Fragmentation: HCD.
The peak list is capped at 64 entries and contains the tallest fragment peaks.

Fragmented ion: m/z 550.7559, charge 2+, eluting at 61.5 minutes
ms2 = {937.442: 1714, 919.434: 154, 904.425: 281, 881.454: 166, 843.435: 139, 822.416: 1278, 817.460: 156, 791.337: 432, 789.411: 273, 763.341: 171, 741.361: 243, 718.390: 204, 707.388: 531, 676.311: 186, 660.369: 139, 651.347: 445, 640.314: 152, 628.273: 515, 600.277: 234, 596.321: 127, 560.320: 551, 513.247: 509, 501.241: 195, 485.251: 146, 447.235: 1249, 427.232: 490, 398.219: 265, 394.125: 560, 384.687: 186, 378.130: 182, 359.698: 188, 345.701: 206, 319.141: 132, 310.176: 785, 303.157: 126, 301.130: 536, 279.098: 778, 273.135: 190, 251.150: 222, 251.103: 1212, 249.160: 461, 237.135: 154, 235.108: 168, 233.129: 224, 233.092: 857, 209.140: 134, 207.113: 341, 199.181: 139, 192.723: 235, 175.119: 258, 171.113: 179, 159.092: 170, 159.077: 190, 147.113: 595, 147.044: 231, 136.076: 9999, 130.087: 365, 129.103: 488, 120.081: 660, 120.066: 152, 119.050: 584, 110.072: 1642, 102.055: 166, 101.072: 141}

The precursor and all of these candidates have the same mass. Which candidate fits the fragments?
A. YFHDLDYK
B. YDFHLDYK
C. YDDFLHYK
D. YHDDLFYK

C, that is, YDDFLHYK. Matched b and y ions per candidate: 5 for A, 7 for B, 10 for C and 5 for D.

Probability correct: 0.99
Ion assignments: 147.113 y1 | 310.176 y2 | 447.235 y3 | 560.320 y4 | 707.388 y5 | 822.416 y6 | 937.442 y7 | 279.098 b2 | 394.125 b3 | 791.337 b6 | 129.103 y1-18 | 130.087 y1-17 | 919.434 y7-18 | 251.103 a2 | 763.341 a6 | 251.150 int. LH | 273.135 int. HY-28 | 301.130 int. HY | 378.130 int. DDF | 398.219 int. FLH | 513.247 int. DFLH | 110.072 imm(H) | 120.081 imm(F) | 136.076 imm(Y)